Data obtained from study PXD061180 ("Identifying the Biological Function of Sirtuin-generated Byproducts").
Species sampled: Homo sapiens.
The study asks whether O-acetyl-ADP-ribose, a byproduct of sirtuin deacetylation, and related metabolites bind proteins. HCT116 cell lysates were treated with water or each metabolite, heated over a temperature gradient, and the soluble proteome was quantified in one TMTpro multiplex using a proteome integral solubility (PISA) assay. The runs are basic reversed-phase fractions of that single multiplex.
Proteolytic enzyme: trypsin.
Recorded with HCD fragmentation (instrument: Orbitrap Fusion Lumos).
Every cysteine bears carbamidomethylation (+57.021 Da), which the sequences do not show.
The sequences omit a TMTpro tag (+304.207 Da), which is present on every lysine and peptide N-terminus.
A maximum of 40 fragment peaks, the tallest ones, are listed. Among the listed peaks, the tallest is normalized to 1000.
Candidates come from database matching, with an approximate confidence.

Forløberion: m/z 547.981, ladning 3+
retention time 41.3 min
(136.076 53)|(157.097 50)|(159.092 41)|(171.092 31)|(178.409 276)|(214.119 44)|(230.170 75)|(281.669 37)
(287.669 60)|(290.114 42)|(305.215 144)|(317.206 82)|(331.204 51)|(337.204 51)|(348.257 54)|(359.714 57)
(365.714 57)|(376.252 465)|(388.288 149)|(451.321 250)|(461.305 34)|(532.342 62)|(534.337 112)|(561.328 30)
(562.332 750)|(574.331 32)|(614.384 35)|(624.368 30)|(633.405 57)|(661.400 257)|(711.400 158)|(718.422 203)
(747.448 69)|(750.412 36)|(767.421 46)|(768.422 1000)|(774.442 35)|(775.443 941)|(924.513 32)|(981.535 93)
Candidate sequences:
#1 AWVGGVGN[Ammonia-loss]YK: moderate, 75%
Peak assignments: 136.076 is Y immonium, 157.097 is internal-VG, 159.092 is W immonium, 214.119 is internal-VGG, 305.215 is whole tag, 348.257 is a1, 376.252 is b1, 451.321 is y1, 534.337 is a2, 562.332 is b2, 614.384 is y2, 633.405 is a3, 661.400 is b3, 711.400 is y3, 718.422 is b4, 747.448 is a5, 750.412 is y4-H2O, 768.422 is y4, 775.443 is b5, 924.513 is y6, 981.535 is y7